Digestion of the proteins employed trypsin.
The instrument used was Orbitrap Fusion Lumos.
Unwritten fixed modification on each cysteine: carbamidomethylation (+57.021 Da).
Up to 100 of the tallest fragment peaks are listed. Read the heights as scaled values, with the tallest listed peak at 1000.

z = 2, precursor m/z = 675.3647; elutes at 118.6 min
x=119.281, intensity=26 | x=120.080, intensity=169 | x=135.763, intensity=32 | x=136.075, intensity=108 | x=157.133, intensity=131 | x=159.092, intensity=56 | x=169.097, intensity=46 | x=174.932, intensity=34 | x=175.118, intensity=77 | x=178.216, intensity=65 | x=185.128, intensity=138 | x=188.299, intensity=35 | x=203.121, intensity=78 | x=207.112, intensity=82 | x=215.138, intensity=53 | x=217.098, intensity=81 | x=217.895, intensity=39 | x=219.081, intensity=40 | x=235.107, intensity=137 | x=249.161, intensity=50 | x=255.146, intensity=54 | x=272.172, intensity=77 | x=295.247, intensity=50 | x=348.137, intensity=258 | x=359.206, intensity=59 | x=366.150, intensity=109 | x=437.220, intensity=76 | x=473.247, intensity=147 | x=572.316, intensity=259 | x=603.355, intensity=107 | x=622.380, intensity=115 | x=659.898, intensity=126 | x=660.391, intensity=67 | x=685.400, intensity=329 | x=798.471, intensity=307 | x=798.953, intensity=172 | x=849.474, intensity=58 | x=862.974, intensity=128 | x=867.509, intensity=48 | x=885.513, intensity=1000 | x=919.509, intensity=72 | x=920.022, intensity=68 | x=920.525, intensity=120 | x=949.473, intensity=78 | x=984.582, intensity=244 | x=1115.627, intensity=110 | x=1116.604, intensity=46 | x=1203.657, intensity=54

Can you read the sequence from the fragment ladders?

Taking the precursor at m/z 675.3647 with its charge of 2+, we get a neutral mass of 1348.715 Da.

The y ions, taken from the C-terminus, build up from water plus a proton (19.018):
y1 175.118: +156.100 = R
y2 272.172: +97.054 = P
y3 359.206: +87.034 = S
y4 473.247: +114.041 = N
y5 572.316: +99.069 = V
y6 685.400: +113.084 = L/I
y8 885.513: +200.113 = perhaps L/I + S, or T + V (order unknown)
y9 984.582: +99.069 = V
y10 1115.627: +131.045 = M
Delta mass, final y ion to intact peptide (MH+): 234.10 = perhaps A + Y, or F + S, or H + P (order unknown)

b-ion ladder, read starting at the N-terminus, from a single proton (1.007):
b2 235.107: +234.100 = perhaps A + Y, or F + S, or H + P (order unknown)
b3 366.150: +131.043 = M

Combined: {234.100}MV{200.113}LVNSPR. These steps give only the mass of each gap. Each L may be isoleucine.

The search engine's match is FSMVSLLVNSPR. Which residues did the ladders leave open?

234.100 = FS (calculated 234.100)
200.113 = SL (calculated 200.116)
The peptide's calculated mass is 1348.717 Da.

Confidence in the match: very strong, 99%
Marked peaks:
885.513,y8
685.400,y6
572.316,y5
348.137,b3-H2O
984.582,y9
120.080,Imm-F
473.247,y4
235.107,b2
1115.627,y10
366.150,b3
207.112,a2
217.098,b2-H2O
175.118,y1
272.172,y2
359.206,y3
255.146,y2-NH3
867.509,y8-H2O
219.081,int. SM